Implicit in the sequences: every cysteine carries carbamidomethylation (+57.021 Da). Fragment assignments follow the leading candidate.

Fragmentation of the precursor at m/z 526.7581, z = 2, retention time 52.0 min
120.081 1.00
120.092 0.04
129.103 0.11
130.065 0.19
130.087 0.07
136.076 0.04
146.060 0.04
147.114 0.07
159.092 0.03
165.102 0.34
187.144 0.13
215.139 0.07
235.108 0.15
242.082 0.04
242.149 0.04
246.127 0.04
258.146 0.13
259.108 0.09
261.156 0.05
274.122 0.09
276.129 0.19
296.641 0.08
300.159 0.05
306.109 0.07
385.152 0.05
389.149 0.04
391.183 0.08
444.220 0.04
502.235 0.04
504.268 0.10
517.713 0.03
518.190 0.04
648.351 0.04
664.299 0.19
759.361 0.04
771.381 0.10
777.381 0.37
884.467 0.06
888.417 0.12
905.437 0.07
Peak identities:
ion	m/z
imm. F	120.081
y1-H2O+	129.103
y1-NH3+	130.087
y1+	147.114
internal QL	242.149
internal LC-CO	246.127
y2-H2O+	258.146
b2-NH3+	259.108
internal LC	274.122
internal CLD	389.149
y3+	391.183
y7-H2O++	444.220
internal LCLD	502.235
y4+	504.268
internal CLDE	518.190
y5+	664.299
y6+	777.381
y7-NH3+	888.417
y7+	905.437
Rank 1: FQLCLDEK [firm, 99%]
Modified residues: only the fixed ones
Theoretical neutral mass: 1051.5008 Da
Share of listed intensity explained: 60%
Backbone bonds with an ion: 6 of 7
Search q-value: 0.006
Protein match: DNA, SC003 (AO090003000833, Q2UKF1)
Species: Aspergillus oryzae
Observed mass: 1051.502 Da
Order taken from the database: D6-E7

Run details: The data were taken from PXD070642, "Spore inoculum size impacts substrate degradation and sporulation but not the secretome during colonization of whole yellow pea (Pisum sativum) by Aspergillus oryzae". The study's record names Lathyrus oleraceus and Aspergillus oryzae RIB40. Sample conditions: material: aqueous extract of colonized pea; time: 7 days; medium: whole yellow pea (solid-state fermentation). Digestion enzyme: trypsin. These spectra were measured on Orbitrap Exploris 480.